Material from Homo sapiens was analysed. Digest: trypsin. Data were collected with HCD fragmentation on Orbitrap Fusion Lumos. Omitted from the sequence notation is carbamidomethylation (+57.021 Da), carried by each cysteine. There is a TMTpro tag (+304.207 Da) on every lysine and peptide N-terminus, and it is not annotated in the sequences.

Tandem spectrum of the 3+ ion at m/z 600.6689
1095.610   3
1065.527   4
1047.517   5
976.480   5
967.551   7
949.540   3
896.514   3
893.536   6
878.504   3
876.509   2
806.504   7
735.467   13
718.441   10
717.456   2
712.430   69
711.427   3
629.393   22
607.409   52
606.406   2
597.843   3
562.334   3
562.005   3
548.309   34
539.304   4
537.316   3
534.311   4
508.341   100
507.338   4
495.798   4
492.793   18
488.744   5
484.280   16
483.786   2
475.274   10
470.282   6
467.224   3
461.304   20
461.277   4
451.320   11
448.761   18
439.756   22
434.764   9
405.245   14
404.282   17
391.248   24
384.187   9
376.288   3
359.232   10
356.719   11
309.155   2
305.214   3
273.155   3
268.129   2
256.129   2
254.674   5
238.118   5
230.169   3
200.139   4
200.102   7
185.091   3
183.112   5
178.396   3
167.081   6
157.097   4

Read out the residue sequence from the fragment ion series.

The neutral mass is 1798.985 Da for the 3+ precursor at m/z 600.6689.

y series, read from the C-terminus, starting from water plus a proton (19.018):
y1 451.320: +432.302 = K(+304.21)
y2 508.341: +57.021 = G
y3 607.409: +99.068 = V
y4 735.467: +128.058 = Q
y5 806.504: +71.037 = A
y6 893.536: +87.032 = S
Step from the final y ion to the whole peptide (MH+): 906.46 = a gap that this step does not resolve

Stepping through the b ions from the N-terminus, beginning from a proton (1.007):
b1 404.282: +403.275 = V with the terminal +304.21
b2 461.304: +57.022 = G
b4 629.393: +168.089 = a gap (could be A + P, in either order)
b? 1065.527: +436.134 = a gap that this step does not resolve

Between the cleavages of b 629.393 and y 893.536, by the precursor mass: 278.07 = a gap (could be D + Y, or M + M(+15.99), in either order)

The steps fix VG[168.089][278.07]SAQVGK, where a mass stands for residues that they leave open.

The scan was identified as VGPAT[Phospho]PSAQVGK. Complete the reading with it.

The gap of 168.089 is PA, calculated 168.090.
The gap of 278.07 is T[Phospho]P, calculated 278.067.
The whole peptide comes to 1798.984 Da, against 1798.985 measured.

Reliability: confident, 99%
Assigned peaks:
int. VG	157.10
int. PS-H2O	167.08
int. PS	185.09
int. AQ	200.10
int. PSA-H2O	238.12
y2++	254.67
int. PSA	256.13
whole tag	305.21
a1	376.29
int. PSAQ	384.19
b1	404.28
y1	451.32
b2	461.30
y7++	495.80
y2	508.34
y8-H3PO4++	537.32
y3	607.41
b4	629.39
b5-H3PO4	712.43
y4-H2O	717.46
y4-NH3	718.44
y4	735.47
y5	806.50
y6-NH3	876.51
y6	893.54
b7-H3PO4	896.51
b8-H3PO4	967.55
b7-H2O	976.48
b8-H2O	1047.52
b8	1065.53
b9-H3PO4	1095.61